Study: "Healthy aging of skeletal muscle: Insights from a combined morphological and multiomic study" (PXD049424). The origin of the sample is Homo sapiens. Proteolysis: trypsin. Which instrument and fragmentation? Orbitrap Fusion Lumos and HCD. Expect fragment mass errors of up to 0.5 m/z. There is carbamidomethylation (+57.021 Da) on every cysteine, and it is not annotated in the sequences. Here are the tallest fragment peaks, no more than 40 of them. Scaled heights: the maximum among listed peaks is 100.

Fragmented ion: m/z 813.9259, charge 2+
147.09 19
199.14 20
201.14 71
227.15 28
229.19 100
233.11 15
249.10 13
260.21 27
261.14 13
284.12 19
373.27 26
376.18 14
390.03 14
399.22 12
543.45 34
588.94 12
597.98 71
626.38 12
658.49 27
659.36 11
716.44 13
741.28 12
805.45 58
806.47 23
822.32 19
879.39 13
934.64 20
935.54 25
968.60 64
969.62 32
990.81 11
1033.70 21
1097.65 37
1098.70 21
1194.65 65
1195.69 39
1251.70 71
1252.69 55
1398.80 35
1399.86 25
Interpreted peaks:
- y1+, 147.09
- a2+, 201.14
- b2+, 229.19
- y2+, 260.21
- y3+, 373.27
- b3+, 376.18
- y5+, 543.45
- y10-H2O++, 588.94
- y10++, 597.98
- y11++, 626.38
- y6+, 658.49
- b6+, 659.36
- b7+, 822.32
- y8+, 968.60
- y8+ M+1, 969.62
- y9+, 1097.65
- y9+ M+1, 1098.70
- y10+, 1194.65
- y10+ M+1, 1195.69
- y11+, 1251.70
- y11+ M+1, 1252.69
- y12+, 1398.80
- y12+ M+1, 1399.86
Top hit: VEFGPEYFDGLIIK
Probability correct: 0.99
PTMs: none
Molecular formula: C79H115N15O22
Calculated mass: 1625.8341 Da
Precursor neutral mass: 1625.837 Da
Cleavage: one end was not made by the enzyme
Residues whose order the peaks leave open: V1-E2, G10-L11